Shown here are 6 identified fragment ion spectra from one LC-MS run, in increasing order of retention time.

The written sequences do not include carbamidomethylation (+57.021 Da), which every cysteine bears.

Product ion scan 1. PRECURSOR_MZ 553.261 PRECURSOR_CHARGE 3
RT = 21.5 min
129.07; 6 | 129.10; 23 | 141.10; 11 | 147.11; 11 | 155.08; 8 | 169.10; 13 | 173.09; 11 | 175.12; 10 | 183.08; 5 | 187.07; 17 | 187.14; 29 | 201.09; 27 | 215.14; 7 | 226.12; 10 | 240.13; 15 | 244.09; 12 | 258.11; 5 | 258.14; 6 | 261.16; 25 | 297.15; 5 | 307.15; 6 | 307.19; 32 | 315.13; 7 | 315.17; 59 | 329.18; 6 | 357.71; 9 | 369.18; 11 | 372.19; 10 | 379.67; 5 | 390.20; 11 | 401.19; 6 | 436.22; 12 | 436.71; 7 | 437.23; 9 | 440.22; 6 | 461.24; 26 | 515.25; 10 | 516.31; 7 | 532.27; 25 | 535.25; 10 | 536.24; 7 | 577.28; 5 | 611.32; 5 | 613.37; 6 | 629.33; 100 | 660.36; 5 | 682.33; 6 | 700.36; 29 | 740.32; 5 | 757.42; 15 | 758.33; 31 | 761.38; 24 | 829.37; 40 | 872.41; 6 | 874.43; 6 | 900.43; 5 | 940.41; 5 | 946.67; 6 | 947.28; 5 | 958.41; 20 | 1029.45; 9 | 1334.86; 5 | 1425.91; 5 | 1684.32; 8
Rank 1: KEAGEGGEAEAPAAEGGK
Est. probability: 99%
Chemical formula: C67H108N20O29; Cleavages seen: 12 of 17; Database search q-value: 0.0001; Taxon: Homo sapiens
Fragment assignments:
129.07; 6 (int AG) | 129.10; 23 (y1-H2O) | 141.10; 11 (int AP-CO) | 147.11; 11 (y1) | 155.08; 8 (unknown) | 169.10; 13 (int AP) | 173.09; 11 (int EA-CO) | 175.12; 10 (unknown) | 183.08; 5 (int EA-H2O) | 187.07; 17 (int GE) | 187.14; 29 (unknown) | 201.09; 27 (int EA) | 215.14; 7 (unknown) | 226.12; 10 (unknown) | 240.13; 15 (b2-H2O) | 244.09; 12 (int GEG) | 258.11; 5 (int EAG) | 258.14; 6 (b2) | 261.16; 25 (y3) | 297.15; 5 (unknown) | 307.15; 6 (unknown) | 307.19; 32 (unknown) | 315.13; 7 (int AGEG) | 315.17; 59 (y7++) | 329.18; 6 (b3) | 357.71; 9 (unknown) | 369.18; 11 (b4-NH3) | 372.19; 10 (y4-H2O) | 379.67; 5 (b8++) | 390.20; 11 (y4) | 401.19; 6 (unknown) | 436.22; 12 (unknown) | 436.71; 7 (unknown) | 437.23; 9 (unknown) | 440.22; 6 (unknown) | 461.24; 26 (y5) | 515.25; 10 (b5) | 516.31; 7 (unknown) | 532.27; 25 (y6) | 535.25; 10 (y12-NH3++) | 536.24; 7 (unknown) | 577.28; 5 (unknown) | 611.32; 5 (y7-H2O) | 613.37; 6 (unknown) | 629.33; 100 (y7) | 660.36; 5 (unknown) | 682.33; 6 (unknown) | 700.36; 29 (y8) | 740.32; 5 (b8-H2O) | 757.42; 15 (unknown) | 758.33; 31 (b8) | 761.38; 24 (unknown) | 829.37; 40 (b9) | 872.41; 6 (unknown) | 874.43; 6 (unknown) | 900.43; 5 (y10) | 940.41; 5 (b10-H2O) | 946.67; 6 (unknown) | 947.28; 5 (unknown) | 958.41; 20 (b10) | 1029.45; 9 (b11) | 1334.86; 5 (unknown) | 1425.91; 5 (unknown) | 1684.32; 8 (unknown)

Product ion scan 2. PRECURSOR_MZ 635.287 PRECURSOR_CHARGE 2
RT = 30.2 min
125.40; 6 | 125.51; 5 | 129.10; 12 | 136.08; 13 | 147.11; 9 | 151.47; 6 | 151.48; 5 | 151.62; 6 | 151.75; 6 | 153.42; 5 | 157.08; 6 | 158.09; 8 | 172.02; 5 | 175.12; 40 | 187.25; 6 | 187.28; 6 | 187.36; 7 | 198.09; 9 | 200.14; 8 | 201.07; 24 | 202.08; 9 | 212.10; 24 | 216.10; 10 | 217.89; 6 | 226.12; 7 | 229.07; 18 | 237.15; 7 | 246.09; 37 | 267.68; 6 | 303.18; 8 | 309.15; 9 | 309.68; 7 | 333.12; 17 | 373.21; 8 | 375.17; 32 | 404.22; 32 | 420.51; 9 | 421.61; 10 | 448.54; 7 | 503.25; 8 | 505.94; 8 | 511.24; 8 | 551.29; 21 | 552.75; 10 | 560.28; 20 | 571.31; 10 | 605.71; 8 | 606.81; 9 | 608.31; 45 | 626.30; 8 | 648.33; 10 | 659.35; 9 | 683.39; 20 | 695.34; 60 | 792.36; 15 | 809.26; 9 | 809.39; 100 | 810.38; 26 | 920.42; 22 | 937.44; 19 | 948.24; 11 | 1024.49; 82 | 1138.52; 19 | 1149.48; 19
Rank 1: MNSQNSGFTQR
Est. probability: 99%
Chemical formula: C50H80N18O19S; Cleavages seen: 10 of 10; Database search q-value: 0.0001; Taxon: Homo sapiens
Fragment assignments:
125.40; 6 (unknown) | 125.51; 5 (unknown) | 129.10; 12 (unknown) | 136.08; 13 (unknown) | 147.11; 9 (unknown) | 151.47; 6 (unknown) | 151.48; 5 (unknown) | 151.62; 6 (unknown) | 151.75; 6 (unknown) | 153.42; 5 (unknown) | 157.08; 6 (unknown) | 158.09; 8 (y1-NH3) | 172.02; 5 (unknown) | 175.12; 40 (y1) | 187.25; 6 (unknown) | 187.28; 6 (unknown) | 187.36; 7 (unknown) | 198.09; 9 (int SQ-H2O) | 200.14; 8 (unknown) | 201.07; 24 (unknown) | 202.08; 9 (int NS) | 212.10; 24 (unknown) | 216.10; 10 (int SQ) | 217.89; 6 (unknown) | 226.12; 7 (unknown) | 229.07; 18 (b2-NH3) | 237.15; 7 (unknown) | 246.09; 37 (b2) | 267.68; 6 (unknown) | 303.18; 8 (y2) | 309.15; 9 (unknown) | 309.68; 7 (unknown) | 333.12; 17 (b3) | 373.21; 8 (unknown) | 375.17; 32 (unknown) | 404.22; 32 (y3) | 420.51; 9 (unknown) | 421.61; 10 (unknown) | 448.54; 7 (unknown) | 503.25; 8 (unknown) | 505.94; 8 (unknown) | 511.24; 8 (unknown) | 551.29; 21 (y4) | 552.75; 10 (unknown) | 560.28; 20 (unknown) | 571.31; 10 (unknown) | 605.71; 8 (unknown) | 606.81; 9 (unknown) | 608.31; 45 (y5) | 626.30; 8 (unknown) | 648.33; 10 (unknown) | 659.35; 9 (unknown) | 683.39; 20 (unknown) | 695.34; 60 (y6) | 792.36; 15 (y7-NH3) | 809.26; 9 (unknown) | 809.39; 100 (y7) | 810.38; 26 (unknown) | 920.42; 22 (y8-NH3) | 937.44; 19 (y8) | 948.24; 11 (unknown) | 1024.49; 82 (y9) | 1138.52; 19 (y10) | 1149.48; 19 (unknown)

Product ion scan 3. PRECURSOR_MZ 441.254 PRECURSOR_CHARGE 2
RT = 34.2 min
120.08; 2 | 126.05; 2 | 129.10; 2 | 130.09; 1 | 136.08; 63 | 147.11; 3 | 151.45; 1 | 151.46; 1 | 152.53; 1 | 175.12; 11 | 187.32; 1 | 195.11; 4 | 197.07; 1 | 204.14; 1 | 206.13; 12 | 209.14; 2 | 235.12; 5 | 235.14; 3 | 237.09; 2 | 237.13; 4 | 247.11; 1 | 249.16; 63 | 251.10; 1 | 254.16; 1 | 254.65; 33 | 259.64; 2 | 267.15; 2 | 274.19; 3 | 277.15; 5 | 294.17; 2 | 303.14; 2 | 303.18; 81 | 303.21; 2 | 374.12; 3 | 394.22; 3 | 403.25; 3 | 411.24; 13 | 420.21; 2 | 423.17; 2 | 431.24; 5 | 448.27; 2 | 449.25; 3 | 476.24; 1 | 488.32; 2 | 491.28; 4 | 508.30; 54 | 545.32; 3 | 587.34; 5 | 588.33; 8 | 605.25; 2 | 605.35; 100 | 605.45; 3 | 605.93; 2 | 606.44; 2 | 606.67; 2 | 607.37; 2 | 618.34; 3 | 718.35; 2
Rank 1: YIPPHVR
Est. probability: 98%
Chemical formula: C42H64N12O9; Cleavages seen: 5 of 6; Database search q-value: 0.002; Taxon: Homo sapiens
Fragment assignments:
120.08; 2 (unknown) | 126.05; 2 (unknown) | 129.10; 2 (unknown) | 130.09; 1 (unknown) | 136.08; 63 (immonium Y) | 147.11; 3 (unknown) | 151.45; 1 (unknown) | 151.46; 1 (unknown) | 152.53; 1 (unknown) | 175.12; 11 (y1) | 187.32; 1 (unknown) | 195.11; 4 (int PP) | 197.07; 1 (unknown) | 204.14; 1 (unknown) | 206.13; 12 (unknown) | 209.14; 2 (int HV-CO) | 235.12; 5 (int PH) | 235.14; 3 (unknown) | 237.09; 2 (unknown) | 237.13; 4 (int HV) | 247.11; 1 (unknown) | 249.16; 63 (a2) | 251.10; 1 (unknown) | 254.16; 1 (unknown) | 254.65; 33 (y4++) | 259.64; 2 (unknown) | 267.15; 2 (unknown) | 274.19; 3 (y2) | 277.15; 5 (b2) | 294.17; 2 (unknown) | 303.14; 2 (unknown) | 303.18; 81 (y5++) | 303.21; 2 (unknown) | 374.12; 3 (unknown) | 394.22; 3 (y3-NH3) | 403.25; 3 (unknown) | 411.24; 13 (y3) | 420.21; 2 (unknown) | 423.17; 2 (unknown) | 431.24; 5 (int PPHV) | 448.27; 2 (unknown) | 449.25; 3 (unknown) | 476.24; 1 (unknown) | 488.32; 2 (unknown) | 491.28; 4 (y4-NH3) | 508.30; 54 (y4) | 545.32; 3 (unknown) | 587.34; 5 (unknown) | 588.33; 8 (y5-NH3) | 605.25; 2 (unknown) | 605.35; 100 (y5) | 605.45; 3 (unknown) | 605.93; 2 (unknown) | 606.44; 2 (unknown) | 606.67; 2 (unknown) | 607.37; 2 (unknown) | 618.34; 3 (unknown) | 718.35; 2 (unknown)

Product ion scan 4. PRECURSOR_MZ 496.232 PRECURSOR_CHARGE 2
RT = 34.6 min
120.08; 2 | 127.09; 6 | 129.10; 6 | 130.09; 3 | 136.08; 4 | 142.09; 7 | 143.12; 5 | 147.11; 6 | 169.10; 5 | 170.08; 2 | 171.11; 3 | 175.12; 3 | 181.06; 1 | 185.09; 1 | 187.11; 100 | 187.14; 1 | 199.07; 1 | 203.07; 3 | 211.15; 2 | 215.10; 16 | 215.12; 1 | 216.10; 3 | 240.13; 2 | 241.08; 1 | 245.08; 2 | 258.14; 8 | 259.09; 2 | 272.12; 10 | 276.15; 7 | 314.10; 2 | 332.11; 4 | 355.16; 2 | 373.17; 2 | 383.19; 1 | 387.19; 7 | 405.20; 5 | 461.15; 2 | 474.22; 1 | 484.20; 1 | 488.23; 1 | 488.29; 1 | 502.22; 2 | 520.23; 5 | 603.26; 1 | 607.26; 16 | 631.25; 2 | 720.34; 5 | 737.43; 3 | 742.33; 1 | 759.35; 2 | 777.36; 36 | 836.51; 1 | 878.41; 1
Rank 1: DVGLSDEEK
Est. probability: 99%
Chemical formula: C40H66N10O19; Cleavages seen: 7 of 8; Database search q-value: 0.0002; Taxon: Homo sapiens
Fragment assignments:
120.08; 2 (unknown) | 127.09; 6 (unknown) | 129.10; 6 (y1-H2O) | 130.09; 3 (y1-NH3) | 136.08; 4 (unknown) | 142.09; 7 (unknown) | 143.12; 5 (int GL-CO) | 147.11; 6 (y1) | 169.10; 5 (unknown) | 170.08; 2 (unknown) | 171.11; 3 (int GL) | 175.12; 3 (unknown) | 181.06; 1 (unknown) | 185.09; 1 (unknown) | 187.11; 100 (a2) | 187.14; 1 (unknown) | 199.07; 1 (unknown) | 203.07; 3 (int SD) | 211.15; 2 (unknown) | 215.10; 16 (b2) | 215.12; 1 (unknown) | 216.10; 3 (unknown) | 240.13; 2 (unknown) | 241.08; 1 (int EE-H2O) | 245.08; 2 (int DE) | 258.14; 8 (y2-H2O) | 259.09; 2 (int EE) | 272.12; 10 (b3) | 276.15; 7 (y2) | 314.10; 2 (int SDE-H2O) | 332.11; 4 (int SDE) | 355.16; 2 (unknown) | 373.17; 2 (int GLSD) | 383.19; 1 (unknown) | 387.19; 7 (y3-H2O) | 405.20; 5 (y3) | 461.15; 2 (int SDEE) | 474.22; 1 (unknown) | 484.20; 1 (unknown) | 488.23; 1 (unknown) | 488.29; 1 (unknown) | 502.22; 2 (y4-H2O) | 520.23; 5 (y4) | 603.26; 1 (unknown) | 607.26; 16 (y5) | 631.25; 2 (unknown) | 720.34; 5 (y6) | 737.43; 3 (unknown) | 742.33; 1 (unknown) | 759.35; 2 (y7-H2O) | 777.36; 36 (y7) | 836.51; 1 (unknown) | 878.41; 1 (unknown)

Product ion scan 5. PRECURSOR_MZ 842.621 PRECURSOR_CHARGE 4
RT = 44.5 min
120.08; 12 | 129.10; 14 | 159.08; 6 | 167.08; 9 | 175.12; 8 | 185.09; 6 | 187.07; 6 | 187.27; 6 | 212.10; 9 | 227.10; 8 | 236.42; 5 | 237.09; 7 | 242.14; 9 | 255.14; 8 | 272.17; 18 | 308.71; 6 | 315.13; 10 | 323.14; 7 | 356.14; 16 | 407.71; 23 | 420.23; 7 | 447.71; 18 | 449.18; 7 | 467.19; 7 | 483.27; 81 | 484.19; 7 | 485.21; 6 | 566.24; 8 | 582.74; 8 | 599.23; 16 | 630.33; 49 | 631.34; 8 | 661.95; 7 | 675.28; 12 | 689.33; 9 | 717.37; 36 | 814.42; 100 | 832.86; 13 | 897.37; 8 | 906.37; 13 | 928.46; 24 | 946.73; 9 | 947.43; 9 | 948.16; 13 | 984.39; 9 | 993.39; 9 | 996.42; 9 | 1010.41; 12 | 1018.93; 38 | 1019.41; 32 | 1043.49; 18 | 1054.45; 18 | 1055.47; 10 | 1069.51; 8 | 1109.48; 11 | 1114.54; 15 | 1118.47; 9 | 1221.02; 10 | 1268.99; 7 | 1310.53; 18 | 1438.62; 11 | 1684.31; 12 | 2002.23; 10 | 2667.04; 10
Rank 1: EPNGSAHSSGSTSEKPEEQDAQADNPSFPNPR
Est. probability: 90%
Chemical formula: C137H207N43O57; Cleavages seen: 11 of 31; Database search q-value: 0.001; Taxon: Homo sapiens
Fragment assignments:
120.08; 12 (immonium F) | 129.10; 14 (unknown) | 159.08; 6 (int SA) | 167.08; 9 (int PS-H2O) | 175.12; 8 (y1) | 185.09; 6 (int PS) | 187.07; 6 (int DA) | 187.27; 6 (unknown) | 212.10; 9 (int PN) | 227.10; 8 (b2) | 236.42; 5 (unknown) | 237.09; 7 (unknown) | 242.14; 9 (y4++) | 255.14; 8 (y2-NH3) | 272.17; 18 (y2) | 308.71; 6 (unknown) | 315.13; 10 (int QDA) | 323.14; 7 (b3-H2O) | 356.14; 16 (int PEE) | 407.71; 23 (y7++) | 420.23; 7 (unknown) | 447.71; 18 (unknown) | 449.18; 7 (unknown) | 467.19; 7 (b5-H2O) | 483.27; 81 (y4) | 484.19; 7 (unknown) | 485.21; 6 (unknown) | 566.24; 8 (unknown) | 582.74; 8 (unknown) | 599.23; 16 (int PEEQD) | 630.33; 49 (y5) | 631.34; 8 (unknown) | 661.95; 7 (unknown) | 675.28; 12 (b7-H2O) | 689.33; 9 (unknown) | 717.37; 36 (y6) | 814.42; 100 (y7) | 832.86; 13 (b17-H2O++) | 897.37; 8 (b18-H2O++) | 906.37; 13 (b18++) | 928.46; 24 (y8) | 946.73; 9 (unknown) | 947.43; 9 (y17-H2O++) | 948.16; 13 (unknown) | 984.39; 9 (unknown) | 993.39; 9 (b11-H2O) | 996.42; 9 (unknown) | 1010.41; 12 (unknown) | 1018.93; 38 (b20-H2O++) | 1019.41; 32 (b20-NH3++) | 1043.49; 18 (y9) | 1054.45; 18 (b21-H2O++) | 1055.47; 10 (unknown) | 1069.51; 8 (unknown) | 1109.48; 11 (unknown) | 1114.54; 15 (y10) | 1118.47; 9 (b22-H2O++) | 1221.02; 10 (unknown) | 1268.99; 7 (unknown) | 1310.53; 18 (b14-H2O) | 1438.62; 11 (b15-H2O) | 1684.31; 12 (unknown) | 2002.23; 10 (unknown) | 2667.04; 10 (unknown)

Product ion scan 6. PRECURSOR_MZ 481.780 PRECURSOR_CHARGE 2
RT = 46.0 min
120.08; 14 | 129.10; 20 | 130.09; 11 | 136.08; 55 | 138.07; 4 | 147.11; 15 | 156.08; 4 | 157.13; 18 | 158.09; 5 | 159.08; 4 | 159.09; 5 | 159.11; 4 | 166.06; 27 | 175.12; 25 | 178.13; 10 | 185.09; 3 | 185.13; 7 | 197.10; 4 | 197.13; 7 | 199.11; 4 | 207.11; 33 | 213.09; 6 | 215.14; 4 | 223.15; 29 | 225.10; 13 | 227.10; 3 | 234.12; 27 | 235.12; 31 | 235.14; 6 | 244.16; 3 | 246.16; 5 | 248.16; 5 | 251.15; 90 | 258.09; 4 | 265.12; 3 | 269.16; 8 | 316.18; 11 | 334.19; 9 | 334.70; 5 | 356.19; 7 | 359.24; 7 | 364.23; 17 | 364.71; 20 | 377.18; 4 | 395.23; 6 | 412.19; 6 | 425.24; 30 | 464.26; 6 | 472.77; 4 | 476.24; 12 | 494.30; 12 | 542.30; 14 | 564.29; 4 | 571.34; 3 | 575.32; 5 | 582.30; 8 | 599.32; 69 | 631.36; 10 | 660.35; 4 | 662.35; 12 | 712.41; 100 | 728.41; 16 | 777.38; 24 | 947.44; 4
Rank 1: LHLGPNVGR
Est. probability: 99%
Chemical formula: C42H71N15O11; Cleavages seen: 5 of 8; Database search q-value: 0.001; Taxon: Homo sapiens
Fragment assignments:
120.08; 14 (unknown) | 129.10; 20 (unknown) | 130.09; 11 (unknown) | 136.08; 55 (unknown) | 138.07; 4 (unknown) | 147.11; 15 (unknown) | 156.08; 4 (unknown) | 157.13; 18 (unknown) | 158.09; 5 (y1-NH3) | 159.08; 4 (unknown) | 159.09; 5 (unknown) | 159.11; 4 (unknown) | 166.06; 27 (unknown) | 175.12; 25 (y1) | 178.13; 10 (unknown) | 185.09; 3 (unknown) | 185.13; 7 (unknown) | 197.10; 4 (unknown) | 197.13; 7 (unknown) | 199.11; 4 (unknown) | 207.11; 33 (unknown) | 213.09; 6 (unknown) | 215.14; 4 (unknown) | 223.15; 29 (a2) | 225.10; 13 (unknown) | 227.10; 3 (unknown) | 234.12; 27 (unknown) | 235.12; 31 (unknown) | 235.14; 6 (unknown) | 244.16; 3 (unknown) | 246.16; 5 (unknown) | 248.16; 5 (unknown) | 251.15; 90 (b2) | 258.09; 4 (unknown) | 265.12; 3 (unknown) | 269.16; 8 (unknown) | 316.18; 11 (unknown) | 334.19; 9 (unknown) | 334.70; 5 (unknown) | 356.19; 7 (unknown) | 359.24; 7 (unknown) | 364.23; 17 (b3) | 364.71; 20 (unknown) | 377.18; 4 (unknown) | 395.23; 6 (unknown) | 412.19; 6 (unknown) | 425.24; 30 (y8++) | 464.26; 6 (unknown) | 472.77; 4 (p-H2O++) | 476.24; 12 (unknown) | 494.30; 12 (unknown) | 542.30; 14 (y5) | 564.29; 4 (unknown) | 571.34; 3 (unknown) | 575.32; 5 (unknown) | 582.30; 8 (y6-NH3) | 599.32; 69 (y6) | 631.36; 10 (unknown) | 660.35; 4 (unknown) | 662.35; 12 (unknown) | 712.41; 100 (y7) | 728.41; 16 (unknown) | 777.38; 24 (unknown) | 947.44; 4 (unknown)

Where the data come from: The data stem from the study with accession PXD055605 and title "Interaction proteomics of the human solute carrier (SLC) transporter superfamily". The sample was obtained from Homo sapiens. Conditions of this sample: strain: HEK 293 Jump In T-REx; material: cells; genotype: overexpression of strep-HA-tagged SLC15A3; treatment: doxycycline induction; dose: 1 µg/mL doxycycline; time: 24 h induction; medium: high-glucose DMEM with 10% FBS; extract: StrepTactin affinity purification. Enzymatic digestion was performed using trypsin. Acquired on Q Exactive with HCD.